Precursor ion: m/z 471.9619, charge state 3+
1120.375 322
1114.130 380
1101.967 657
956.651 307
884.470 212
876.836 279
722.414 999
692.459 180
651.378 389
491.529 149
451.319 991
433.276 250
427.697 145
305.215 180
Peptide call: (tmtpro)-QFAAIQK(tmtpro), probability 95%
PTMs: a TMTpro tag on the N-terminus and a TMTpro tag on K7
Elemental formula: C53[13C]14H110N12[15N]4O16
Theoretical neutral mass: 1412.8637 Da
Precursor mass error: +0.1 ppm
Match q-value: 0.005
Precursor neutral mass: 1412.864 Da
Residues the ladder does not order: F2-A3, I5-Q6
Peaks accounted for:
| m/z | ion |
|---|---|
| 451.32 | y1 |
| 692.46 | y3 |
| 433.28 | b1 |
| 651.38 | b3 |
| 722.41 | b4 |
| 305.22 | cleaved tag |

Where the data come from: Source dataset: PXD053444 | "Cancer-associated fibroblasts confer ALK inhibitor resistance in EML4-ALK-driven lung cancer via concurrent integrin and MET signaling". The sample is from Homo sapiens. Urea lysis, reduction/alkylation, Lys-C digestion, TMTpro 16-plex labelling, pooling, high-pH reversed-phase fractionation into 24 concatenated fractions; nanoLC C18 120-min gradient, Q Exactive HF-X, top-20 DDA. Conditions of this sample: run type: fraction series; extract: whole proteome (no phospho-enrichment); tmt channels: vehicle (DMSO) or ALK inhibitor (AL1), monoculture or coculture with fibroblasts, 4 replicates each; fraction: 22.